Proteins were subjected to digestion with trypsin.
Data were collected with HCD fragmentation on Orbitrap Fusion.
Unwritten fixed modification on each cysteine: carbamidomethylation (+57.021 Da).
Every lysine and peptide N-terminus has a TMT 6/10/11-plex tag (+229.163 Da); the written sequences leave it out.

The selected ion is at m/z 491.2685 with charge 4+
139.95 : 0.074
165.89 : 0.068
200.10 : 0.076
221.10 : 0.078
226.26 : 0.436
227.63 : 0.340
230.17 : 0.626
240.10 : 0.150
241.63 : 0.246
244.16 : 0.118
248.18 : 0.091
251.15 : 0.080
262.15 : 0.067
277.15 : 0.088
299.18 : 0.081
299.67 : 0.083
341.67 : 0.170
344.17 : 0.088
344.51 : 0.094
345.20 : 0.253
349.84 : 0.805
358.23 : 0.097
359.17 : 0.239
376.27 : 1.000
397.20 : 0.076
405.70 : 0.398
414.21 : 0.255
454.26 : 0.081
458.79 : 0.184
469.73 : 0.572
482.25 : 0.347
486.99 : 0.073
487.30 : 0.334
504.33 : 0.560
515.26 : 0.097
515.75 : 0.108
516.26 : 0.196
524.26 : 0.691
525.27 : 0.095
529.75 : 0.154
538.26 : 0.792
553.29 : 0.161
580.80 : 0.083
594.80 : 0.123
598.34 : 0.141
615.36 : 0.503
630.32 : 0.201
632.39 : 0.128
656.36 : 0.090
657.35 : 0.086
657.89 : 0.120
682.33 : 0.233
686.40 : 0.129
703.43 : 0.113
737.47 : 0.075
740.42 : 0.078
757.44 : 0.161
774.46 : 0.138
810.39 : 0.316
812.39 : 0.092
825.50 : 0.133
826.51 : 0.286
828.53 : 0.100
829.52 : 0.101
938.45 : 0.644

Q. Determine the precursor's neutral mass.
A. 1961.045 Da, which is the difference m/z − 1.00728 multiplied by 4.

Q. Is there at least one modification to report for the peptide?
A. No, nothing to report.

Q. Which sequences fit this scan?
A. DHAEQQHIAAQQK
Confidence: 99%

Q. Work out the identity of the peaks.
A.
internal-AQ: 200.10
cleaved tag: 230.17
b2^2: 241.63
y2-17^2: 244.16
internal-HI: 251.15
b3^2: 277.15
b4^2: 341.67
b1: 345.20
b7^3: 359.17
y1: 376.27
b5^2: 405.70
a2: 454.26
b6^2: 469.73
b2: 482.25
y2-17: 487.30
y2: 504.33
b7^2: 538.26
b3: 553.29
b8^2: 594.80
y3-17: 615.36
b9^2: 630.32
y3: 632.39
b4: 682.33
y4-17: 686.40
y4: 703.43
y5-17: 757.44
y5: 774.46
b5: 810.39
b6: 938.45

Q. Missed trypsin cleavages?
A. Count: 0.

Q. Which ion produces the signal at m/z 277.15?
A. The ion b3^2 gives the peak at m/z 277.15; it corresponds to the first 3 residues (DHA), charge 2+.

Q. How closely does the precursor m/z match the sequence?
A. The theoretical m/z is 491.2694, which gives an error of -1.8 ppm.

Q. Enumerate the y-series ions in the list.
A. y1, y2, y3, y4 and y5.